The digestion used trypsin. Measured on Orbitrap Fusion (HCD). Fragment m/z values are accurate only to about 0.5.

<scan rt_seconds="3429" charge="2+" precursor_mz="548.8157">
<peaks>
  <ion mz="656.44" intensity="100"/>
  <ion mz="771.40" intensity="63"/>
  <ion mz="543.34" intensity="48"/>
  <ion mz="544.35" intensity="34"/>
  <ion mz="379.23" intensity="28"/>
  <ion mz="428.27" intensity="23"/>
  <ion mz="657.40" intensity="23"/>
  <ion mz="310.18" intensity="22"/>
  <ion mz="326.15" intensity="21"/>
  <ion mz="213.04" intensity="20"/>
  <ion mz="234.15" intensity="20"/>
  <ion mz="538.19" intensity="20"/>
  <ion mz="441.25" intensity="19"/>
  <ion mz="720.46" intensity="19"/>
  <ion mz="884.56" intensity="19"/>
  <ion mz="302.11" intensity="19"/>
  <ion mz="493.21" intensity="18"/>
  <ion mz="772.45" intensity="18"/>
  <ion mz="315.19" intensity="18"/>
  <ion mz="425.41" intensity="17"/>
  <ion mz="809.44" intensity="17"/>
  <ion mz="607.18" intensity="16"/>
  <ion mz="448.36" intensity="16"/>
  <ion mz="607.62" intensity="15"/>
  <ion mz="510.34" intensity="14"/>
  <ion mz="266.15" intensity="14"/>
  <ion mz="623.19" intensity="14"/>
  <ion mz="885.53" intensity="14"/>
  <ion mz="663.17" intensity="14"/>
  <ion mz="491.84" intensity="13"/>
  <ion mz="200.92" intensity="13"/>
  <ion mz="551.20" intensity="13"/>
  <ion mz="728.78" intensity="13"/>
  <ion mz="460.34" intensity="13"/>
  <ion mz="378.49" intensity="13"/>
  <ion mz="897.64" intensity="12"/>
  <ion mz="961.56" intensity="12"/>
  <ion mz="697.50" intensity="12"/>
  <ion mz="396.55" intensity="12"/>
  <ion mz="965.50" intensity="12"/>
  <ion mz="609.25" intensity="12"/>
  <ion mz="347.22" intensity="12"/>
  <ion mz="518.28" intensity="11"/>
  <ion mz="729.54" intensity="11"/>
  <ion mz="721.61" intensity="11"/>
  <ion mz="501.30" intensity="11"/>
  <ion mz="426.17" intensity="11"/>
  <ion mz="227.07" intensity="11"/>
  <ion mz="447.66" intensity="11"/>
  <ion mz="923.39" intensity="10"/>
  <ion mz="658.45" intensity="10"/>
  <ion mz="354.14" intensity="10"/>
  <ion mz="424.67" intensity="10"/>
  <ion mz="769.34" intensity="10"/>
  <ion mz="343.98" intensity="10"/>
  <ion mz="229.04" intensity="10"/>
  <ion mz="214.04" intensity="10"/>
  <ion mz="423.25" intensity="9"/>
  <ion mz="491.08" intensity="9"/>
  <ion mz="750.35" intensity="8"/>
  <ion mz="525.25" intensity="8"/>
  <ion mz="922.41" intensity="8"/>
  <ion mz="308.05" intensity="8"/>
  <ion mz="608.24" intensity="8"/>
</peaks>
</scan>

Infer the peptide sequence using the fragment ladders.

The precursor ion at m/z 548.8157 carries charge 2+, so its neutral mass is 1095.617 Da.

We read the y series from the C-terminus, starting from water plus a proton (19.018):
y2 234.15: +215.13 = a gap that could be K/Q + S, or N + T
y3 347.22: +113.07 = L/I
y4 460.34: +113.12 = L/I
y6 656.44: +196.10 = a gap that could be P + V
y7 771.40: +114.96 = D
y8 884.56: +113.16 = L/I
From: last y ion; to: whole peptide (MH+); difference: 212.06 = a gap that could be D + P, or L/I + V

Reading the b ions from the N-terminus, with a proton (1.007) as the start:
b2 213.04: +212.03 = a gap that could be D + P, or L/I + V
b3 326.15: +113.11 = L/I
b4 441.25: +115.10 = D
b5 538.19: +96.94 = P
b7 750.35: +212.16 = a gap that could be D + P, or L/I + V
Spacing between the final b ion and MH+ minus water: 328.26 = a stretch of undetermined residues

Across the two ladders, b 538.19 to the complement of y 460.34: 99.10 = V

Partial sequence: <gap 212.03>LDPVLL<gap 215.13>. Read L as L or I.

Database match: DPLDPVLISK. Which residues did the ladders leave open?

212.03 = DP (calculated 212.080)
215.13 = SK (calculated 215.127)
Its calculated mass is 1095.618 Da, and the precursor gives 1095.617.

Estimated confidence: 99%
Annotation: 234.15 y2+, 347.22 y3+, 460.34 y4+, 656.44 y6+, 771.40 y7+, 884.56 y8+, 213.04 b2+, 326.15 b3+, 441.25 b4+, 538.19 b5+, 750.35 b7+, 423.25 b4-H2O+, 657.40 y6+ M+1, 772.45 y7+ M+1, 885.53 y8+ M+1